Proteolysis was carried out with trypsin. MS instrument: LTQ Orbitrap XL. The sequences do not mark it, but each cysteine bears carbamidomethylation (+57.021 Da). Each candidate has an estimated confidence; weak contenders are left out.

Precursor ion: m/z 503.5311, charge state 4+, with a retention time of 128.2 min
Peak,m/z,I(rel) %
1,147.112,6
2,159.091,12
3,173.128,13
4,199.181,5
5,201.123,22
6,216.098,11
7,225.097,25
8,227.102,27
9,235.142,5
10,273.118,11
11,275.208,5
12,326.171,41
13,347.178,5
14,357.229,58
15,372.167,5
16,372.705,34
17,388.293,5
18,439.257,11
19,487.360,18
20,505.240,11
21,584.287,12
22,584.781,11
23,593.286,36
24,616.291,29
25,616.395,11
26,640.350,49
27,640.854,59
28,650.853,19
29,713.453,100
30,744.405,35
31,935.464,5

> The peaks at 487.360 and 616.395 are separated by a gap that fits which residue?
Observed difference: 129.035. Matching residue: glutamate (E). Residue mass: 129.043.

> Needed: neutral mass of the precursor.
From (m/z − 1.00728) × 4 we get 2010.095 Da.

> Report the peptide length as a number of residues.
17 residues.

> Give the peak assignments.
mz,ion
147.112,y1 +K
275.208,y2 +K
388.293,y3 +L
487.360,y4 +V
616.395,y5 +E
713.453,y6 +P
357.229,y6++
225.097,b2 +HS
372.167,b3 +F
616.291,b5 +MI
593.286,b10++
584.287,b10-H2O++
584.781,b10-NH3++
227.102,int(PE)
326.171,int(PEV)
439.257,int(IPEV)

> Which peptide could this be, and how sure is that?
#1 HSFMIKNPTEIPEVLKK (almost certain)

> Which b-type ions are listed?
b2, b3, b5 and b10.

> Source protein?
Acetolactate synthase (ilvI, Q88DY8), residues 128 to 144.